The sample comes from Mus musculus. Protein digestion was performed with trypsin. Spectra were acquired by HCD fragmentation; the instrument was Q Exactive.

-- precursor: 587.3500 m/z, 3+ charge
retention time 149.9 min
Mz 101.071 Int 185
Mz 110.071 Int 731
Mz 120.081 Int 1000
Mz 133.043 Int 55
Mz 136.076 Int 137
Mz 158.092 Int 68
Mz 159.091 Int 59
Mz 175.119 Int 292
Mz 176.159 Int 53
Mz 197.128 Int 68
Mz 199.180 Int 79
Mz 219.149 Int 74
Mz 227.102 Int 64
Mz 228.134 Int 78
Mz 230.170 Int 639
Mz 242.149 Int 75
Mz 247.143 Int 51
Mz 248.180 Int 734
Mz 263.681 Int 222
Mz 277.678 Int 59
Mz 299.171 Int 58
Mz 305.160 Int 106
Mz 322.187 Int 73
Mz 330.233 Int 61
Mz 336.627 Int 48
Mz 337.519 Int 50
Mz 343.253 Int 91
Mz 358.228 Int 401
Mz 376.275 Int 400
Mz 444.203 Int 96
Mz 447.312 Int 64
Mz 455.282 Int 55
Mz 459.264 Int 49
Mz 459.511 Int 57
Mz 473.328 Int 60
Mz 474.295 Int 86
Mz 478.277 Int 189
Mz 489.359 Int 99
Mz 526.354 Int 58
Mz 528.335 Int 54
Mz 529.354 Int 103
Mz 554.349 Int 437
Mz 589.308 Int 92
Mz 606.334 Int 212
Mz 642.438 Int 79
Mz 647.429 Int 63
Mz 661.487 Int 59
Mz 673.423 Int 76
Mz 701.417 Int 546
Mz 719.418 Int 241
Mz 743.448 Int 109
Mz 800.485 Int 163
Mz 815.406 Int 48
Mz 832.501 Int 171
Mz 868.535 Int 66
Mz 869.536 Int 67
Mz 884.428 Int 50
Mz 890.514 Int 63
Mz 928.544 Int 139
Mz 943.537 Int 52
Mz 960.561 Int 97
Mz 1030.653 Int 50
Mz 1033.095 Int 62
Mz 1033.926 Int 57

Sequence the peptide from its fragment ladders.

The precursor at m/z 587.3500, charge 3+, has a neutral mass of 1759.028 Da.

y-ion series, C-terminus onward, starting at 19.018 (water plus a proton):
y1 175.119: +156.101 = R
y2 322.187: +147.068 = F
y? 478.277: +156.090 = maybe R, or G + V; order not shown
y? 606.334: +128.057 = Q
y? 719.418: +113.084 = L/I
y? 832.501: +113.083 = L/I
y? 960.561: +128.060 = Q
Subtracting the last y ion from MH+: 799.47 = an unassigned stretch

b ladder, starting at 1.007 for a proton, read from the N-terminus:
b1 358.228: +357.221 = Q with the terminal +229.16
b2 455.282: +97.054 = P
b3 554.349: +99.067 = V
b4 701.417: +147.068 = F
b5 800.485: +99.068 = V
b6 928.544: +128.059 = Q

Combined: [TMT6plex]-QPVFVQLLQ<gap 156.090>FR. These steps give only the mass of each gap. Read L as L or I.

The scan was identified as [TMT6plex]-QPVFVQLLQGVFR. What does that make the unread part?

- GV: calculated 156.090, observed 156.090
Total: 1759.035 Da calculated, 1759.028 Da from the precursor.

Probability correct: 99%
Peak assignments: 101.071 = Q immonium, 120.081 = F immonium, 158.092 = y(1)-NH3, 175.119 = y(1), 197.128 = PV internal, 219.149 = VF-CO internal, 228.134 = VQ internal, 230.170 = whole tag, 242.149 = QL internal, 247.143 = VF internal, 299.171 = LQG internal, 305.160 = y(2)-NH3, 322.187 = y(2), 330.233 = a(1), 358.228 = b(1), 455.282 = b(2), 478.277 = y(4), 526.354 = a(3), 554.349 = b(3), 589.308 = y(5)-NH3, 606.334 = y(5), 673.423 = a(4), 701.417 = b(4), 719.418 = y(6), 800.485 = b(5), 832.501 = y(7), 928.544 = b(6), 943.537 = y(8)-NH3, 960.561 = y(8)